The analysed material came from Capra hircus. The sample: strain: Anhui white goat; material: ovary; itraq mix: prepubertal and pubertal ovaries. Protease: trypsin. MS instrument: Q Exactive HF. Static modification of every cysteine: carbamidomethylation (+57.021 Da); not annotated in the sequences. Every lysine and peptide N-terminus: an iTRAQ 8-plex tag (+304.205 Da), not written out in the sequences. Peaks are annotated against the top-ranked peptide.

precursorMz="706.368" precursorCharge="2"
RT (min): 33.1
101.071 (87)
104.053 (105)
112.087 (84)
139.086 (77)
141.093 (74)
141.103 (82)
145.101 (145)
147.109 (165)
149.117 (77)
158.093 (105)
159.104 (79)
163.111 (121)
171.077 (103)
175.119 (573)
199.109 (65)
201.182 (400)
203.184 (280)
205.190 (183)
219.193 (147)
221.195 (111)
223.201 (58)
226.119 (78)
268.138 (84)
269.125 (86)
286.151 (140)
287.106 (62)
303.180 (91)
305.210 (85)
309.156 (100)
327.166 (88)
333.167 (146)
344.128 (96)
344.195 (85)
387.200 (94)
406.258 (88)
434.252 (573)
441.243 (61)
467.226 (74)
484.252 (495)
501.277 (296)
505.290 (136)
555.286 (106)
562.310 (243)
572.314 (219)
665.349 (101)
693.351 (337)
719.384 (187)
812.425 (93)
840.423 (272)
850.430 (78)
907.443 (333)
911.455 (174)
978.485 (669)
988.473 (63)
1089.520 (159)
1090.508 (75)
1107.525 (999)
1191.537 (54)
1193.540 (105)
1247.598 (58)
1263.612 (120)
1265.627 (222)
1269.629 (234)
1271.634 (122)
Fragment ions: y(1) +R (175.119); y(2) +Q (303.180); y(4) +PT (501.277); y(5) +A (572.314); y(6) +F (719.384); y(7) +M (850.430); y(8) +G (907.443); y(9) +A (978.485); b(1) +E (434.252); b(2) +A (505.290); b(3) +G (562.310); b(4) +M (693.351); b(5) +F (840.423); b(6) +A (911.455); y(1)-NH3 (158.093); y(2)-NH3 (286.151); y(3)-NH3 (387.200); y(4)-NH3 (484.252); y(5)-NH3 (555.286); a(1) (406.258); a(5) (812.425); int PT (199.109); int PTQ-H2O (309.156); int PTQ (327.166); immonium Q (101.071); immonium M (104.053); immonium R-NH3 (112.087); cleaved tag (305.210)
Top hit: EAGMFAPTQR (secure)
Monoisotopic mass: 1410.7232 Da
Share of listed intensity explained: 53%
Bonds covered: 8 of 9
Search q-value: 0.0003
Protein match: choline-phosphate cytidylyltransferase (PCYT1A, A0A452F7J3)
Protein positions: 187-196
Order taken from the database: P7-T8